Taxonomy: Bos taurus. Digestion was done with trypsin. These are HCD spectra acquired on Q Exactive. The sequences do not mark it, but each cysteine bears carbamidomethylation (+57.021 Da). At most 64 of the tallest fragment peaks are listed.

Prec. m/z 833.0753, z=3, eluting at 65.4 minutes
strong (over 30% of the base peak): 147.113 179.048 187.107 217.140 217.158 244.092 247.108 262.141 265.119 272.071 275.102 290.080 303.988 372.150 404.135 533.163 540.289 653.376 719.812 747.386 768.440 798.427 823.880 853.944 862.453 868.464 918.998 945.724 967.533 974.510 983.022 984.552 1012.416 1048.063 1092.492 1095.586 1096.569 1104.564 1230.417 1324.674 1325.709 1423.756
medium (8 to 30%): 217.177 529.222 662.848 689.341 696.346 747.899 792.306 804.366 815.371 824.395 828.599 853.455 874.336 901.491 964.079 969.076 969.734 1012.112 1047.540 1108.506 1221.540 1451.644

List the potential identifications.
CQ[+0.9840]NEQLQTAVTQQVSQIQQHK
Confidence in the match: 98%

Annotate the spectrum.
- y7, 868.464
- b2, 290.080
- y11, 1324.674
- y1, 147.113
- y16++, 918.998
- y19++, 1104.564
- y14++, 798.427
- y8, 967.533
- b2-H2O, 272.071
- y9, 1095.586
- y15-NH3++, 853.944
- y15++, 862.453
- y17++, 983.022
- y5, 653.376
- y17-NH3++, 974.510
- b4, 533.163
- y12, 1423.756
- Q[+0.9840]N internal, 244.092
- y4, 540.289
- VS internal, 187.107
- NEQ internal, 372.150
- y18++, 1047.540
- y13++, 747.899
- y11++, 662.848
- y15-H2O++, 853.455

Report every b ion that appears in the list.
b2 and b4.